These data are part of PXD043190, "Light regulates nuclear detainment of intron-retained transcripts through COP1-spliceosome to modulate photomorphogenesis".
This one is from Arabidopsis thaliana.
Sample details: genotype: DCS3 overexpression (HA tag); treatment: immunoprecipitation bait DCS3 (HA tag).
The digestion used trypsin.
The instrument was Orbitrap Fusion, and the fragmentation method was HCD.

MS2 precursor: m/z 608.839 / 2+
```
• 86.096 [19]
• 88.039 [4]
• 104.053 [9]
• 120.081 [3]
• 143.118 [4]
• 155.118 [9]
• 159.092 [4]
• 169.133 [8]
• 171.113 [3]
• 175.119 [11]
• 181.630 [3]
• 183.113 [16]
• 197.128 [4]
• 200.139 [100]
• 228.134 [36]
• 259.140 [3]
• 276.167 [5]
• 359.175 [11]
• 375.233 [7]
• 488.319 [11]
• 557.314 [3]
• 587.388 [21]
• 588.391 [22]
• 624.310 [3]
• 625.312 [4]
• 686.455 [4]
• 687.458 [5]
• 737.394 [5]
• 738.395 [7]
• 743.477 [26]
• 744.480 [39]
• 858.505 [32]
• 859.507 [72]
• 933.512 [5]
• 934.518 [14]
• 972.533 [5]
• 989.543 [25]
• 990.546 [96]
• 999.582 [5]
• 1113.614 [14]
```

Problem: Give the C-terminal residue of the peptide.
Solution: Arginine, symbol R.

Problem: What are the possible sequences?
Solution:
* NLMDGVVLVTR - firm, 99%

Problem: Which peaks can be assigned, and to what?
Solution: 86.096 = imm L/I; 88.039 = imm D; 104.053 = imm M; 175.119 = y1; 200.139 = a2; 228.134 = b2; 259.140 = y2-NH3; 276.167 = y2; 359.175 = b3; 375.233 = y3; 488.319 = y4; 587.388 = y5; 686.455 = y6; 743.477 = y7; 858.505 = y8; 989.543 = y9

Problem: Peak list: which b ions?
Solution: b2 and b3.